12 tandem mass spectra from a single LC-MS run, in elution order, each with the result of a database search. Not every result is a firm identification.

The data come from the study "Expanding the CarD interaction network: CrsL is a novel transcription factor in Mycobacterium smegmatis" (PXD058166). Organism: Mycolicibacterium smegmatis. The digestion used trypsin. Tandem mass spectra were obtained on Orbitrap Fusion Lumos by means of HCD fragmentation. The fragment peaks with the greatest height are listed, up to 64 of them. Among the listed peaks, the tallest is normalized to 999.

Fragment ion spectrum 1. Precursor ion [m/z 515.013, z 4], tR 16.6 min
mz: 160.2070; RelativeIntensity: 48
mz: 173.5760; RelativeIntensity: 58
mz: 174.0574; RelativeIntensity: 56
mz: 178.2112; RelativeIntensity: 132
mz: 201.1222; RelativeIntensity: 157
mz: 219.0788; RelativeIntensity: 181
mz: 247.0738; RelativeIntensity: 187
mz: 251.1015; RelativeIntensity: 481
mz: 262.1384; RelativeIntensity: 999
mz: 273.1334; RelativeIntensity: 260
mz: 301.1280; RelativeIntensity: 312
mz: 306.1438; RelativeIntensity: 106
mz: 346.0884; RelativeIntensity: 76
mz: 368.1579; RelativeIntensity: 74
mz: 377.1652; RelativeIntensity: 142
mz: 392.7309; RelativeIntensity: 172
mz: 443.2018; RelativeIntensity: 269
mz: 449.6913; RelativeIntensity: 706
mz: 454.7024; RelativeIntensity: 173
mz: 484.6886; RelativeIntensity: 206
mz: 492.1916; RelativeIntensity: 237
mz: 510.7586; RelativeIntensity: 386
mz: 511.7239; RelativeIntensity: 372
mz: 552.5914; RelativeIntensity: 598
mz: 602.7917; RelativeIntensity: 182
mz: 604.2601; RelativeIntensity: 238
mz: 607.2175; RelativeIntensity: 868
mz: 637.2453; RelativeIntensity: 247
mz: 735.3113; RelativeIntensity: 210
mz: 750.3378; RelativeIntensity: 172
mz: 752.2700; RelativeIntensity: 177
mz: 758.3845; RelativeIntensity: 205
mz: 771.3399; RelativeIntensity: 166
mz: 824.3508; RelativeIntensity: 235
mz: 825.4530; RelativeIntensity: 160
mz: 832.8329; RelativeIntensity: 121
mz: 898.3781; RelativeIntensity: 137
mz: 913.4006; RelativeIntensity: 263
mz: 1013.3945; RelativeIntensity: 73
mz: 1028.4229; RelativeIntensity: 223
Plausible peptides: {"HYAAVGGDHNPIHTNAIAAK": "90%"}
Marked peaks: 825.45 = y8, 758.38 = y15++, 301.13 = b2 +HY, 443.20 = b4 +AA, 771.34 = b8, 454.70 = b9++ +H, 511.72 = b10++ +N, 552.59 = b16+++, 201.12 = y2-NH3, 377.17 = b8-H2O++, 273.13 = a2, 510.76 = precursor-NH3++++, 306.14 = YAA internal

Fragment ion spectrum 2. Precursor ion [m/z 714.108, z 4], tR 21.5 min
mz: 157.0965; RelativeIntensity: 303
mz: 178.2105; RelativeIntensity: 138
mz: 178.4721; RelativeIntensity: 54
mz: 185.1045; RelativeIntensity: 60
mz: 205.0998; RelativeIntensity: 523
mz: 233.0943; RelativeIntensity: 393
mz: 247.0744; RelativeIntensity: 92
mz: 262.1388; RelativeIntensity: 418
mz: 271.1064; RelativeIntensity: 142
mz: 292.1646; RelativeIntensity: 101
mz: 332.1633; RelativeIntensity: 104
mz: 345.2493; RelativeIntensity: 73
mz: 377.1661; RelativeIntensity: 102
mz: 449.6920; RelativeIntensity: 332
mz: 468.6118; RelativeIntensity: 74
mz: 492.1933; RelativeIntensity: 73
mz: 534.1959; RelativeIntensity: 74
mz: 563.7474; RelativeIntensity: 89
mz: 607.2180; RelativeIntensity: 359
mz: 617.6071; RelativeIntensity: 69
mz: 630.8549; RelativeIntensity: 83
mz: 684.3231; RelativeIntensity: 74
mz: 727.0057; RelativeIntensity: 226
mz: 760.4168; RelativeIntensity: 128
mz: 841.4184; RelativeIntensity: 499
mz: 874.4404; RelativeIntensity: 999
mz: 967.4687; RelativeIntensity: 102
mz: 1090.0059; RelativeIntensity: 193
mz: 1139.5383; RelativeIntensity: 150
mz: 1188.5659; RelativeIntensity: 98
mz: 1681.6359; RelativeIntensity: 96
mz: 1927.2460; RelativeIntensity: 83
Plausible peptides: {"TMVVEDDRESTAGTTPERPHAEVVVK": "60%", "none of these": "40%"}
Marked peaks: 345.25 = y3 +VVK, 630.85 = y11++, 760.42 = y14++ +GTT, 841.42 = y23+++, 874.44 = y24+++ +V, 233.09 = b2 +TM, 332.16 = b3 +V, 205.10 = a2

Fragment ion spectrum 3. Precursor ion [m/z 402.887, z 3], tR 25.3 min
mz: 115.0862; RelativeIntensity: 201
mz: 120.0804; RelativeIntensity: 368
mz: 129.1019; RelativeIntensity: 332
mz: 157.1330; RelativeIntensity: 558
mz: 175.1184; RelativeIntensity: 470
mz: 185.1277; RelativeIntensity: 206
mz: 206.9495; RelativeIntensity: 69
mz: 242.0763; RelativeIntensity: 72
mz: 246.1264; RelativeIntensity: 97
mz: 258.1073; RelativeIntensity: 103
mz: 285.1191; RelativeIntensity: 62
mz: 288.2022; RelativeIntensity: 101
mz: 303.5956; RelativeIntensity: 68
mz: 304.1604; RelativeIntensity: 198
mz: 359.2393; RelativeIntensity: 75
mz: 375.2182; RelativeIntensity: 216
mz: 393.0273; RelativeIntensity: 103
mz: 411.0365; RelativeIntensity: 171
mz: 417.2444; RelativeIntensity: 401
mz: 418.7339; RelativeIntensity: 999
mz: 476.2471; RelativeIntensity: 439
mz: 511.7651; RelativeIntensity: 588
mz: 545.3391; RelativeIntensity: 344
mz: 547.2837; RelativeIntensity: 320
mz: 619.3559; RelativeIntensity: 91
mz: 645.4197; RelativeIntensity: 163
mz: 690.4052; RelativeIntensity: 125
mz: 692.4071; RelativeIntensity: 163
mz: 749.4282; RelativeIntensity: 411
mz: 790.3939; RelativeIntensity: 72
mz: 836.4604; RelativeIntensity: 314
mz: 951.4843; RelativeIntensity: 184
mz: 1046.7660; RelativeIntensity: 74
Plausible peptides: {"LAADSGFKLER": "99%"}
Marked peaks: 175.12 = y1 +R, 304.16 = y2 +E, 417.24 = y3 +L, 545.34 = y4 +K, 692.41 = y5 +F, 749.43 = y6 +G, 375.22 = y6++, 836.46 = y7 +S, 418.73 = y7++, 951.48 = y8 +D, 476.25 = y8++, 511.77 = y9++ +A, 547.28 = y10++ +A, 185.13 = b2 +LA, 157.13 = a2, 258.11 = AAD internal, 120.08 = immonium F

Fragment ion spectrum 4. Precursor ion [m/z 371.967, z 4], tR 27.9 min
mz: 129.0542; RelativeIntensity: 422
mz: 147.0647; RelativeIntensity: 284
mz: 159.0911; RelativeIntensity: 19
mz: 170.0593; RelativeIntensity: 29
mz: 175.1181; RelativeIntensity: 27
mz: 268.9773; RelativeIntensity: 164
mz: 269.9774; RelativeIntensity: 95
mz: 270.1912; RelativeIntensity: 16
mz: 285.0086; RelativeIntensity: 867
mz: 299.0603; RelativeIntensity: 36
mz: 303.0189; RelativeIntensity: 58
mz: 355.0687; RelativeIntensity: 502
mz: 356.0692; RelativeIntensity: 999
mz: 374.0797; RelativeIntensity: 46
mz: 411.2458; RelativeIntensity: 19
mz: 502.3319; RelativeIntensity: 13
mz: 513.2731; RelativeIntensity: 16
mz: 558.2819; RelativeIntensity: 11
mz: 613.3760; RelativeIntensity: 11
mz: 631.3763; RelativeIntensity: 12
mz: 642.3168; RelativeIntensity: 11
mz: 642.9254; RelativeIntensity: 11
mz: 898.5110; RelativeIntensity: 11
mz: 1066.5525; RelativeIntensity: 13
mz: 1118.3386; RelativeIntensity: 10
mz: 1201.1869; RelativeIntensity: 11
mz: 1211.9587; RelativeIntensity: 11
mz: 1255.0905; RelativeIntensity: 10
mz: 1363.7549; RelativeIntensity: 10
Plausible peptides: {"RIQDEVLENLKK": "90%"}
Marked peaks: 502.33 = y4, 631.38 = y5 +E, 270.19 = b2 +RI, 513.27 = b4 +QD, 642.32 = b5 +E

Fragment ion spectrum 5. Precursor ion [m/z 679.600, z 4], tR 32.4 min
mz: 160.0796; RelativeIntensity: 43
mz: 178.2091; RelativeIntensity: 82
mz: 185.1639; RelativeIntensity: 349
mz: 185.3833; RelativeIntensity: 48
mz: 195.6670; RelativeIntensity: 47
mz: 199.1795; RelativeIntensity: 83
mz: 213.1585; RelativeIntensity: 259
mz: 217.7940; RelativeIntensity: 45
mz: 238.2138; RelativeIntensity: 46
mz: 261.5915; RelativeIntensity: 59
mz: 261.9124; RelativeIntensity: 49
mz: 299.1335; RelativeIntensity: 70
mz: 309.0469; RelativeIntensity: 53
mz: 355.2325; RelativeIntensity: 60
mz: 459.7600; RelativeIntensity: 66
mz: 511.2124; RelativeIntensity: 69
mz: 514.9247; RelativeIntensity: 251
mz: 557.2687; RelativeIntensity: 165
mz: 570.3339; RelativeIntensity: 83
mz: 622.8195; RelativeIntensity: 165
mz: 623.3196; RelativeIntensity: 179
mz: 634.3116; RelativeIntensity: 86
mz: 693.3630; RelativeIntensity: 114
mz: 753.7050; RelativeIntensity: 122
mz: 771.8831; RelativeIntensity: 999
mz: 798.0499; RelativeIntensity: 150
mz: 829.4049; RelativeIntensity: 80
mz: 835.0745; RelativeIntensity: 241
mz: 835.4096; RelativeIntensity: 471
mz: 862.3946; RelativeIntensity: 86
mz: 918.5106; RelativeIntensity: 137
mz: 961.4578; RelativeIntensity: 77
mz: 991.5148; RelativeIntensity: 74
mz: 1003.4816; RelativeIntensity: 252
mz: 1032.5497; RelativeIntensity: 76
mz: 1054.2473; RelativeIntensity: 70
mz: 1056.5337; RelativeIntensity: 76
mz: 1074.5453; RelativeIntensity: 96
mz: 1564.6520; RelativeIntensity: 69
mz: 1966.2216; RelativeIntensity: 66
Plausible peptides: {"IVLMSDGKETVPSNPDNPKGAFTAAR": "90%"}
Marked peaks: 693.36 = y7, 918.51 = y9 +PK, 459.76 = y9++, 1032.55 = y10 +N, 622.82 = y12++ +PD, 771.88 = y15++ +PSN, 514.92 = y15+++, 753.71 = y22+++, 835.07 = y24+++ +LM, 213.16 = b2 +IV, 1074.55 = b10, 1056.53 = b10-H2O, 185.16 = a2, 299.13 = PSN internal, 511.21 = PSNPD internal, 623.32 = y12++ M+1, 835.41 = y24+++ M+1

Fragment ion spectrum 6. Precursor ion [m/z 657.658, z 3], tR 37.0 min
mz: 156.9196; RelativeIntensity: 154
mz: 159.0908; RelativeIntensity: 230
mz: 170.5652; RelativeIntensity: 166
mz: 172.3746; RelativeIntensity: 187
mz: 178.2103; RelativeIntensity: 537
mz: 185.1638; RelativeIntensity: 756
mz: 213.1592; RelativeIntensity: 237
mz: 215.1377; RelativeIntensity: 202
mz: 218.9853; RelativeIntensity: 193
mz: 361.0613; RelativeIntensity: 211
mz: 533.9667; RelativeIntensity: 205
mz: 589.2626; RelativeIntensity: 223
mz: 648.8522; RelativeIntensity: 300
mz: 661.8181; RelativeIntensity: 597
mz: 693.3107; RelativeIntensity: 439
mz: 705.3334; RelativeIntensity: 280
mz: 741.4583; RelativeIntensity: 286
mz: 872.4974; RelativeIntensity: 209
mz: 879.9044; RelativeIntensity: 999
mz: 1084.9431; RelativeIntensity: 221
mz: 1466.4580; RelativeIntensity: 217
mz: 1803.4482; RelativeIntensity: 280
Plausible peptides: {"VIWYSPQKFEGTSTGDR": "90%"}
Marked peaks: 693.31 = y7, 661.82 = y12++, 705.33 = y13++ +S, 879.90 = y15++ +WY, 213.16 = b2 +VI, 185.16 = a2, 159.09 = immonium W

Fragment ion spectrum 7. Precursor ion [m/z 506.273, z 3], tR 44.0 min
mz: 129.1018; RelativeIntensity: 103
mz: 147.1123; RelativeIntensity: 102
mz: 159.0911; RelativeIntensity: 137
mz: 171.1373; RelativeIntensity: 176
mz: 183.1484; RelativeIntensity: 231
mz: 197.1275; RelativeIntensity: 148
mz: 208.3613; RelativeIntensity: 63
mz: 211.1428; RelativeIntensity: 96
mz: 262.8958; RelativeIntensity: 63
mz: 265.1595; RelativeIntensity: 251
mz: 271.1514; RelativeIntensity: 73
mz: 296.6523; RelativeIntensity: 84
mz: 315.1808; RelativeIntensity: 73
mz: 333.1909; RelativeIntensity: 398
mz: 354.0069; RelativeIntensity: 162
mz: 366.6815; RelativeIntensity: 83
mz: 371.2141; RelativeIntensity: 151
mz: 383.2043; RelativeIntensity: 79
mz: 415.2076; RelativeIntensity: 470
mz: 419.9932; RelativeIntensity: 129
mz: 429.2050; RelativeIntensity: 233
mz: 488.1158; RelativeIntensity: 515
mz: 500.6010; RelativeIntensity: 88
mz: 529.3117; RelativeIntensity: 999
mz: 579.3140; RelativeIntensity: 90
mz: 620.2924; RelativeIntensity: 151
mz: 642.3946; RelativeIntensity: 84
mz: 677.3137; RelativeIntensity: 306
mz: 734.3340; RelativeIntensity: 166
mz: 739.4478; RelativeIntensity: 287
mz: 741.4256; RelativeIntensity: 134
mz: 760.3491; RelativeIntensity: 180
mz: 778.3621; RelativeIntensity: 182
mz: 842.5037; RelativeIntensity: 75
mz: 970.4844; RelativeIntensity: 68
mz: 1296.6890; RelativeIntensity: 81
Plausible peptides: {"NRYWGTPIPVWK": "99%"}
Marked peaks: 147.11 = y1 +K, 333.19 = y2 +W, 529.31 = y4 +PV, 265.16 = y4++, 642.39 = y5 +I, 739.45 = y6 +P, 271.15 = b2 +NR, 620.29 = b4 +YW, 677.31 = b5 +G, 778.36 = b6 +T, 129.10 = y1-H2O, 315.18 = y2-H2O, 760.35 = b6-H2O, 429.21 = b7-H2O++, 970.48 = b8-H2O, 500.60 = precursor-NH3+++, 183.15 = PI-CO internal, 197.13 = PV internal, 211.14 = PI internal, 383.20 = PVW internal, 159.09 = immonium W

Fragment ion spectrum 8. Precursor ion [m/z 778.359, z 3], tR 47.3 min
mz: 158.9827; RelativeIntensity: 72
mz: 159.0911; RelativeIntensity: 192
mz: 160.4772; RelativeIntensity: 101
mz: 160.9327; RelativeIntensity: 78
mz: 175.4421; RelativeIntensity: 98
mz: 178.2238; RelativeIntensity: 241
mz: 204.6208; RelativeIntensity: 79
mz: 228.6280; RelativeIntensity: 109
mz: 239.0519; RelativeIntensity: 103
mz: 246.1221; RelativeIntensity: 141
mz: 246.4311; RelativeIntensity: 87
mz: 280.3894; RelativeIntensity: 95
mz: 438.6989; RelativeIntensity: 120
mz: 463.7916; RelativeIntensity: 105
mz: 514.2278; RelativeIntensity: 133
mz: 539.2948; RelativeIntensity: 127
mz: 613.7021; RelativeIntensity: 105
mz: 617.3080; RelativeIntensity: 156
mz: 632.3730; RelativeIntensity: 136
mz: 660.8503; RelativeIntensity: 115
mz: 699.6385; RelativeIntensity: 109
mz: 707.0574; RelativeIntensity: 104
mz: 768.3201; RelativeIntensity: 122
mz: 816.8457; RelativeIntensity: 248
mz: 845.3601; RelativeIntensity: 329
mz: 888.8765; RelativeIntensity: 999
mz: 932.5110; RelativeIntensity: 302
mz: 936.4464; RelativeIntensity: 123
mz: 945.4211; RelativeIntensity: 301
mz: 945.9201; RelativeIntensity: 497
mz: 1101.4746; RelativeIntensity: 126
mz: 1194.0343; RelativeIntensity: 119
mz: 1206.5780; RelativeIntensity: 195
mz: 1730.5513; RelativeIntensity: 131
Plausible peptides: {"LGSWLSGPGPFDAGDGSDGNDRR": "90%"}
Marked peaks: 617.31 = y5, 438.70 = y8++ +GSD, 768.32 = y15++, 816.85 = y16++ +P, 845.36 = y17++ +G, 888.88 = y18++ +S, 945.42 = y19++ +L, 1101.47 = y11-H2O, 539.29 = b5-H2O, 514.23 = PGPFD internal, 159.09 = immonium W, 945.92 = y19++ M+1

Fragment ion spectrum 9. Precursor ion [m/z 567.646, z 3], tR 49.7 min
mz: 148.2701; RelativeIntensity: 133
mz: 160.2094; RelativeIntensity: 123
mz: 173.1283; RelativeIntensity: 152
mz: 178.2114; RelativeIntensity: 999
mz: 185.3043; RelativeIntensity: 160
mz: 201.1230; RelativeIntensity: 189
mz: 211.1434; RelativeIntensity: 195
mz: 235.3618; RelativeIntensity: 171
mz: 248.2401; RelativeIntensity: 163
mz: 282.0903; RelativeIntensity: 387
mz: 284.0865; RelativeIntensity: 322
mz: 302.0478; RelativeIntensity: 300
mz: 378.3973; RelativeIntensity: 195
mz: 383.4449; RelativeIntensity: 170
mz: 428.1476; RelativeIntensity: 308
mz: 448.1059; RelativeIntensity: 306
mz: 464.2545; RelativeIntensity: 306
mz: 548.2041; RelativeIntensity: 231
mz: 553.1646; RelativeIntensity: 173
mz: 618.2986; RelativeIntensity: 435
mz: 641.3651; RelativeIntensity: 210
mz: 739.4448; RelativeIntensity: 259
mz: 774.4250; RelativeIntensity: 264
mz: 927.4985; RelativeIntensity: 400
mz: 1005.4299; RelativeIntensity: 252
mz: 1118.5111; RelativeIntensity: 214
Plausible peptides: {"ARGLQTFPLVGWAER": "60%", "none of these": "40%"}
Marked peaks: 618.30 = y5, 927.50 = y8 +PLV, 464.25 = y8++, 774.43 = b7

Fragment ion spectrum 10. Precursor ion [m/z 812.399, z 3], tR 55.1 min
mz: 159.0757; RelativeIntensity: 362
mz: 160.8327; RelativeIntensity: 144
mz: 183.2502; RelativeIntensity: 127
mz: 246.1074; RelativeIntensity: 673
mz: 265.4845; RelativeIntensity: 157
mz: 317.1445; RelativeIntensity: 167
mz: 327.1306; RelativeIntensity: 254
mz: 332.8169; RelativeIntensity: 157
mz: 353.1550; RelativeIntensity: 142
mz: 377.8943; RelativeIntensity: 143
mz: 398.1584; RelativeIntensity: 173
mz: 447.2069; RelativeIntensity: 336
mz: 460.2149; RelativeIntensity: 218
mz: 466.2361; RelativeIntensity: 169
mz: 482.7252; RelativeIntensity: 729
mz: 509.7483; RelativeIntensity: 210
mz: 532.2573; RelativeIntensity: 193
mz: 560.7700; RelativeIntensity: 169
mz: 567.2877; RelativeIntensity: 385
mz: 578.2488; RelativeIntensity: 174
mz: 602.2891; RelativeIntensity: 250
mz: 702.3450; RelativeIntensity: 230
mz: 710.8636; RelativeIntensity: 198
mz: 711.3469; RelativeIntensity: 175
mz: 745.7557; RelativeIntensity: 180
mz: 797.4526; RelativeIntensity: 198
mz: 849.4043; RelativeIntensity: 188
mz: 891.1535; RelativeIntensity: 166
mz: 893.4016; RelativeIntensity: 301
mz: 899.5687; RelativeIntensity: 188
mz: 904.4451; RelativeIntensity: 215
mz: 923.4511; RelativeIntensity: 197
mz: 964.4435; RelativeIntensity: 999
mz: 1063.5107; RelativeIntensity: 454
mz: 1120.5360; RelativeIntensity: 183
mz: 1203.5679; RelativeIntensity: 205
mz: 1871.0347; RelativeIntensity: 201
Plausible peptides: {"SGAHLTPDNAVGTVTFQQYLASGT": "90%"}
Marked peaks: 353.16 = b4, 466.24 = b5 +L, 567.29 = b6 +T, 893.40 = b9 +PDN, 447.21 = b9++, 964.44 = b10 +A, 482.73 = b10++, 1063.51 = b11 +V, 532.26 = b11++, 1120.54 = b12 +G, 560.77 = b12++, 711.35 = b15++ +TVT, 159.08 = y2-H2O, 246.11 = y3-H2O, 317.14 = y4-H2O, 849.40 = y8-H2O, 1203.57 = b13-H2O, 602.29 = b13-H2O++, 702.35 = b15-H2O++, 327.13 = PDN internal

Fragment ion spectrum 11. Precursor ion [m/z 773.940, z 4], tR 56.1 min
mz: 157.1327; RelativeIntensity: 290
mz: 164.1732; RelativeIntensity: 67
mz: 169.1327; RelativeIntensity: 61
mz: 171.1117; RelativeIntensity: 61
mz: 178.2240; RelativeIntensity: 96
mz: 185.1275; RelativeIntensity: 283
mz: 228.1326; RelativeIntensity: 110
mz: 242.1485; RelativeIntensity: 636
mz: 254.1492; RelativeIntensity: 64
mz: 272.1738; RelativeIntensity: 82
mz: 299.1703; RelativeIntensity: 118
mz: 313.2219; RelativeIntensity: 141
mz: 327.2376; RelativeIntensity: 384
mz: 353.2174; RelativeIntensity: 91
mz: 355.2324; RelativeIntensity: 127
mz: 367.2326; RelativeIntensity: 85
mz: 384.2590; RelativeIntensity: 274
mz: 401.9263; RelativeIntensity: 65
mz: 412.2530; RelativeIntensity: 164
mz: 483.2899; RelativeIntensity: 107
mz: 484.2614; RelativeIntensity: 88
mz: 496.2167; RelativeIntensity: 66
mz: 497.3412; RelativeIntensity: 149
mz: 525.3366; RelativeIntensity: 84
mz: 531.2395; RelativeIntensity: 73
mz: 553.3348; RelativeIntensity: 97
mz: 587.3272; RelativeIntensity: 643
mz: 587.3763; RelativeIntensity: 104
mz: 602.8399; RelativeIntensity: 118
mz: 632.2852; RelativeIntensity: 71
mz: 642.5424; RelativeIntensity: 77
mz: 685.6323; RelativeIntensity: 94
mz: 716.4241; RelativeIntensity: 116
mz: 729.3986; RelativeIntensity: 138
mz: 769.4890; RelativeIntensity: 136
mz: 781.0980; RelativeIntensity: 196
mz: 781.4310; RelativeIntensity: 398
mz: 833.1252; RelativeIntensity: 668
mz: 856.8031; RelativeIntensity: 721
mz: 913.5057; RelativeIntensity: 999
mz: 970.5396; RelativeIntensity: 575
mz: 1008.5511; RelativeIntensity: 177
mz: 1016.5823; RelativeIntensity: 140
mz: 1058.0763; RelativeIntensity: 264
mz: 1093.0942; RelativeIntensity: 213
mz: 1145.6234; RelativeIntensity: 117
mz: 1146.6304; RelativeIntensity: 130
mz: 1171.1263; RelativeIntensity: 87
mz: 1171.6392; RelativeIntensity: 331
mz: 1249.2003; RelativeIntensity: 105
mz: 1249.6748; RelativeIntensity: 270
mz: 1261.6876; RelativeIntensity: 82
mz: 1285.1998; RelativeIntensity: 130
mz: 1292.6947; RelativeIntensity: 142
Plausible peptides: {"LAGLGLAGVGVAHFAKPQLFESITKPAFPR": "90%"}
Marked peaks: 272.17 = y2 +PR, 587.33 = y5 +PAF, 1016.58 = y9, 1145.62 = y10 +E, 1292.69 = y11 +F, 1093.09 = y19++, 781.10 = y21+++ +GV, 833.13 = y23+++ +GV, 856.80 = y24+++ +A, 913.51 = y26+++ +GL, 185.13 = b2 +LA, 242.15 = b3 +G, 355.23 = b4 +L, 412.25 = b5 +G, 525.34 = b6 +L, 157.13 = a2, 327.24 = a4, 384.26 = a5, 497.34 = a6, 171.11 = GL internal, 228.13 = GLG internal, 299.17 = AGLG internal, 484.26 = HFAK internal, 781.43 = y21+++ M+1, 1146.63 = y10 M+1

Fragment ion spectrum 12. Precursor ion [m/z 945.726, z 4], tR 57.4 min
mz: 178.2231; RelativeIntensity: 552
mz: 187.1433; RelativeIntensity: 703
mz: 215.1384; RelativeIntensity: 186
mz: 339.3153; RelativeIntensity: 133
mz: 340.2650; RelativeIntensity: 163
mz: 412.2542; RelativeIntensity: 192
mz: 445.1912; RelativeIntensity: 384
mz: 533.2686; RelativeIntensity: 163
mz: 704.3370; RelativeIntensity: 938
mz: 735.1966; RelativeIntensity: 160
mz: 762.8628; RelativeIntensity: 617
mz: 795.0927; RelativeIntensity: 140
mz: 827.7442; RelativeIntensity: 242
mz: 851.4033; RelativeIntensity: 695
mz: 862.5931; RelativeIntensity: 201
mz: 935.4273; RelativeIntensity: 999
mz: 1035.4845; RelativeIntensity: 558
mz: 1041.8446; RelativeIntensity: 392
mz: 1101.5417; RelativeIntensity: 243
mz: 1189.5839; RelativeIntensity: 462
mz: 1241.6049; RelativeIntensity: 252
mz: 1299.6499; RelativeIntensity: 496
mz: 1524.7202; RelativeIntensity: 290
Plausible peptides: {"TIDDLVAAWKADPSKVSIGGGSSPGGPDHLFPMETAR": "90%"}
Marked peaks: 704.34 = y6, 851.40 = y7 +F, 1101.54 = y9 +HL, 1524.72 = y14, 762.86 = y14++, 935.43 = y19++, 1035.48 = y21++ +SI, 827.74 = y25+++, 1041.84 = y31+++, 215.14 = b2 +TI, 445.19 = b4 +DD, 1299.65 = b12, 187.14 = a2, 412.25 = PSKV internal